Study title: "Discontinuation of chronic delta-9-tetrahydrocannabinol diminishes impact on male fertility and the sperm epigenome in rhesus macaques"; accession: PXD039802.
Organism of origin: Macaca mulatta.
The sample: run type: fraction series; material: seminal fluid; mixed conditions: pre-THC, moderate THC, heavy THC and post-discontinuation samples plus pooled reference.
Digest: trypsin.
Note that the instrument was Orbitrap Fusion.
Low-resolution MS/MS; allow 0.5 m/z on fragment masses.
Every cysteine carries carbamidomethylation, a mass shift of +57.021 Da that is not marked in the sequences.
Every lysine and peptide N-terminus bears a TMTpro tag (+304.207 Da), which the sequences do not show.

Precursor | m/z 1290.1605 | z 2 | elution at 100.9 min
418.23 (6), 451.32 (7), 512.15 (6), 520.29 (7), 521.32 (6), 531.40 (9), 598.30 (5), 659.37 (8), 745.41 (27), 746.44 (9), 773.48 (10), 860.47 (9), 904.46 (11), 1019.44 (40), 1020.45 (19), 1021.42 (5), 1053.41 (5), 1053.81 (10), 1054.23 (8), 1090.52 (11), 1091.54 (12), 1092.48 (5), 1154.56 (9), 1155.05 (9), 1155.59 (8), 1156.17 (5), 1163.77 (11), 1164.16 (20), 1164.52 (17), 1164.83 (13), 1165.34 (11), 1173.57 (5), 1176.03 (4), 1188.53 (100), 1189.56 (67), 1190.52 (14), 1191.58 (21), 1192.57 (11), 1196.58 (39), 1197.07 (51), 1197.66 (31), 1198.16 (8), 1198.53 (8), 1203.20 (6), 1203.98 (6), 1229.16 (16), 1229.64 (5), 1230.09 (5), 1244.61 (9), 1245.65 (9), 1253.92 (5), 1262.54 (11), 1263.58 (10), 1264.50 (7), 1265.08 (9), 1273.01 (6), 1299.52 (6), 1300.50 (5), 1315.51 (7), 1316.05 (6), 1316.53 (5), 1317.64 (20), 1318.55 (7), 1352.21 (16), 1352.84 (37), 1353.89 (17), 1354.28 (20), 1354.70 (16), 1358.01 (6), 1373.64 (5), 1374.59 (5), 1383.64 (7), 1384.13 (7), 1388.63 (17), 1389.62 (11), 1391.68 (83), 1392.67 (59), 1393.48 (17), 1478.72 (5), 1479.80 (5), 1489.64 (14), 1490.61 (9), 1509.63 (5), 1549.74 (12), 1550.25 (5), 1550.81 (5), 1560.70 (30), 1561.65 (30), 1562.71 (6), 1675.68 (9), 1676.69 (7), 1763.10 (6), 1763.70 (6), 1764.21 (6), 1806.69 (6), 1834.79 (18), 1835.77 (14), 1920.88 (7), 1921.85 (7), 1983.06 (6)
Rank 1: LIQNMDATAEPCADFFK (0.99)
Modified residues: only the fixed ones
Formula: C102[13C]14H181N23[15N]4O34S2
Calculated mass: 2578.3057 Da
Precursor mass error: +0.3 ppm
Matched intensity: 54%
Backbone bonds with an ion: 15 of 16
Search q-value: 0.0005
Protein: Neprilysin (MME, F7H3Y6)
Organism: Macaca mulatta
Order taken from the database: C12-A13
What each peak is: [(451.32, "y(1)"), (598.30, "y(2)"), (860.47, "y(4)"), (1091.54, "y(6)"), (1188.53, "y(7)"), (1317.64, "y(8)"), (1388.63, "y(9)"), (1489.64, "y(10)"), (1560.70, "y(11)"), (1675.68, "y(12)"), (1806.69, "y(13)"), (1920.88, "y(14)"), (418.23, "b(1)"), (531.40, "b(2)"), (659.37, "b(3)"), (773.48, "b(4)"), (904.46, "b(5)"), (1019.44, "b(6)"), (1090.52, "b(7)"), (1191.58, "b(8)"), (1262.54, "b(9)"), (1391.68, "b(10)"), (1834.79, "b(14)"), (1299.52, "y(8)-H2O"), (1173.57, "b(8)-H2O"), (1244.61, "b(9)-H2O"), (1245.65, "b(9)-NH3"), (1373.64, "b(10)-H2O"), (1020.45, "b(6) 13C"), (1092.48, "y(6) 13C"), (1189.56, "y(7) 13C"), (1192.57, "b(8) 13C"), (1263.58, "b(9) 13C"), (1318.55, "y(8) 13C"), (1389.62, "y(9) 13C"), (1392.67, "b(10) 13C"), (1490.61, "y(10) 13C"), (1561.65, "y(11) 13C"), (1676.69, "y(12) 13C"), (1835.77, "b(14) 13C"), (1921.85, "y(14) 13C")]